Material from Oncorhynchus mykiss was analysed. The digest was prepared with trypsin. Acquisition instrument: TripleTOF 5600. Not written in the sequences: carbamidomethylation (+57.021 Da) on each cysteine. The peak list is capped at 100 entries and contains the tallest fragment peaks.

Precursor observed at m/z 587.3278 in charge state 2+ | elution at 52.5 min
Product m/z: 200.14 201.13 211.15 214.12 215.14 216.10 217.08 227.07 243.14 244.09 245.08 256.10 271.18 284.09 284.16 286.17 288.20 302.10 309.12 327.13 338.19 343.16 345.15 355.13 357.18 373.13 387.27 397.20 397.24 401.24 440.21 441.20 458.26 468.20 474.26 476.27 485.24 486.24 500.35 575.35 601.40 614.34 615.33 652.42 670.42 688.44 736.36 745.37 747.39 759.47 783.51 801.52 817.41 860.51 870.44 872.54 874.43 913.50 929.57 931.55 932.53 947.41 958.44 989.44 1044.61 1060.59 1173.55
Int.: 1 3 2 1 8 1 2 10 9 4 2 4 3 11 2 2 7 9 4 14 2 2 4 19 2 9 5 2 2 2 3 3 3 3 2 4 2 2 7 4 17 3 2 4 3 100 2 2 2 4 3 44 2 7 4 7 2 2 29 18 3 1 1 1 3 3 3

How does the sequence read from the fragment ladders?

The precursor appears at m/z 587.3278 with charge 2+; its neutral mass is 1172.641 Da.

The y series goes from the C-terminus, and its starting value is water plus a proton (19.018):
y2 288.20: +269.18 = a gap that may be L/I + R (this step gives no order)
y3 387.27: +99.07 = V
y4 500.35: +113.08 = L/I
y5 601.40: +101.05 = T
y6 688.44: +87.04 = S
y7 801.52: +113.08 = L/I
y8 872.54: +71.02 = A
y9 929.57: +57.03 = G
y10 1044.61: +115.04 = D
Step from the final y ion to the whole peptide (MH+): 129.04 = E

b ladder, read from the N-terminal end, beginning with a proton (1.007):
b2 245.08: +244.07 = a gap that may be D + E, or M(+15.99) + P (this step gives no order)
b3 302.10: +57.02 = G
b4 373.13: +71.03 = A

From these steps alone: EDGALSTLV<gap 269.18>. I and L are not distinguished.

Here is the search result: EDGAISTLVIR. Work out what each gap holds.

269.18: IR, 269.185 by calculation
Total: 1172.640 Da calculated, 1172.641 Da from the precursor.

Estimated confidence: near certain
Identified fragments: a(2) at 217.08, b(2)-H2O at 227.07, b(2) at 245.08, y(2)-NH3 at 271.18, b(3)-H2O at 284.09, y(2) at 288.20, b(3) at 302.10, b(4)-H2O at 355.13, int(DGAI) at 357.18, b(4) at 373.13, y(3) at 387.27, int(STLV) at 401.24, b(5)-H2O at 468.20, y(4) at 500.35, y(5) at 601.40, y(6)-H2O at 670.42, y(6) at 688.44, y(7)-H2O at 783.51, y(7) at 801.52, y(8) at 872.54, y(9) at 929.57, y(10) at 1044.61